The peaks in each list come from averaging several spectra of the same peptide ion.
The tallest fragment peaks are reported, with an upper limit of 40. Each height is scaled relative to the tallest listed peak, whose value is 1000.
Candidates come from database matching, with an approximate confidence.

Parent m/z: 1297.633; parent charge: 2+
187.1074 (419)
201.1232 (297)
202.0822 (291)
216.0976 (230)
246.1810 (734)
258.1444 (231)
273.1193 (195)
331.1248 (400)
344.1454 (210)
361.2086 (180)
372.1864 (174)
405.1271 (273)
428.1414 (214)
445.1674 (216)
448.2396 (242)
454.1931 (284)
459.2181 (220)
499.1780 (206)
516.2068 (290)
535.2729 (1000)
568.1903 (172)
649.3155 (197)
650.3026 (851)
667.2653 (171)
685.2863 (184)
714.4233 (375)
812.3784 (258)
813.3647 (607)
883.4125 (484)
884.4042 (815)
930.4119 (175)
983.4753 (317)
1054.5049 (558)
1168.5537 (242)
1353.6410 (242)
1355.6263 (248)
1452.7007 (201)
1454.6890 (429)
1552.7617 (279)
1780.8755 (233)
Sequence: SVANSQDIDLVVNANAVAYN(+0.98)SSDVK
Confidence: 99%
Other possibilities: none close
Calculated mass: 2593.2508 Da
Matched intensity: 69%
Backbone bonds with an ion: 17 of 24
Order not fixed by the main ion series: S1-V2, Q6-D9, L10-V11, N13-A14, V24-K25
Peak identities: 187.1074 b_2; 202.0822 int(NS); 216.0976 int(SQ); 246.1810 y_2; 258.1444 b_3; 273.1193 int(ANS); 331.1248 int(SQD); 344.1454 int(DID); 361.2086 y_3; 372.1864 b_4; 405.1271 int(N(+0.98)SSD); 445.1674 int(NSQD); 448.2396 y_4; 459.2181 b_5; 535.2729 y_5; 650.3026 y_6; 685.2863 b_7-NH3; 813.3647 y_7; 884.4042 y_8; 930.4119 b_9; 983.4753 y_9; 1054.5049 y_10; 1168.5537 y_11; 1353.6410 y_13; 1452.7007 y_14

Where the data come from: Sample organism: Escherichia coli. How were the ions fragmented? By HCD.